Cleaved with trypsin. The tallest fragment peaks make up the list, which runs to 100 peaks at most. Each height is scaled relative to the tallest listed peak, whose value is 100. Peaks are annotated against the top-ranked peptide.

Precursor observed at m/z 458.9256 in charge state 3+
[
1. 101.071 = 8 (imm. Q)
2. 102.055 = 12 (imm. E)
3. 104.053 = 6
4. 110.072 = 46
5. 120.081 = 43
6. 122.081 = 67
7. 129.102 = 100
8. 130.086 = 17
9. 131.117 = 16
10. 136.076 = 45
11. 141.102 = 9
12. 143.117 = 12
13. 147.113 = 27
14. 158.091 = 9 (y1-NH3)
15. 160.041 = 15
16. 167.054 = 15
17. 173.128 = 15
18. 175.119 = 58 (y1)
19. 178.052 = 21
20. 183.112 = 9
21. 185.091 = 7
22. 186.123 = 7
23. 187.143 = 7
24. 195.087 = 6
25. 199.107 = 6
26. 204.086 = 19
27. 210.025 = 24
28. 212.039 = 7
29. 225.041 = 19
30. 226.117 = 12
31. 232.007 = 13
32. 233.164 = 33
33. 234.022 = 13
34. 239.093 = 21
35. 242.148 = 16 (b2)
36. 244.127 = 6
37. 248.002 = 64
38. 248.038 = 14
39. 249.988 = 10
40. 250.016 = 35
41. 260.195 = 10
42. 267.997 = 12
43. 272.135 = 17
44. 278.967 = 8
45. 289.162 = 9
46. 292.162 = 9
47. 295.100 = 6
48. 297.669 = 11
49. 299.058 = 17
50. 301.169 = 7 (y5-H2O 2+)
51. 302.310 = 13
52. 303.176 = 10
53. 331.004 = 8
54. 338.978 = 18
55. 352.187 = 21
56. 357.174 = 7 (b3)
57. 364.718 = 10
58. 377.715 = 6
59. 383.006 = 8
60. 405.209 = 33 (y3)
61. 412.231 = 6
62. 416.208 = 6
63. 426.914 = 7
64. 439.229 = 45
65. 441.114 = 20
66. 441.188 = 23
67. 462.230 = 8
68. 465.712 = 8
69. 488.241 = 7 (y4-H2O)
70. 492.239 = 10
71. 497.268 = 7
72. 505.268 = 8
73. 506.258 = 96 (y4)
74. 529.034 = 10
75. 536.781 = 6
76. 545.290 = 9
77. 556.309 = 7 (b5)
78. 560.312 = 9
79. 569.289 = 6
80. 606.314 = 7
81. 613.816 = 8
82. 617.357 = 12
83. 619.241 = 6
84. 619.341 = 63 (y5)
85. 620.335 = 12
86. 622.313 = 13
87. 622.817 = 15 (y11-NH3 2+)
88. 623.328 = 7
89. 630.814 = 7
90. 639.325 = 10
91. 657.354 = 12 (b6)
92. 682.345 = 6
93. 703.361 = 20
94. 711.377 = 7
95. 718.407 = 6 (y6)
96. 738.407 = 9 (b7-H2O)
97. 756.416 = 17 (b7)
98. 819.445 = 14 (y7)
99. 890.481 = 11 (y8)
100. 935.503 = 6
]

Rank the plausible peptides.
LQDKATVLTTER, probability 99%

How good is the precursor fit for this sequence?
Error +2.6 ppm vs. calculated m/z 458.9244.

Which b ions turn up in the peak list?
b2, b3, b5, b6 and b7.

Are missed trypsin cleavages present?
After K4; 1 in total.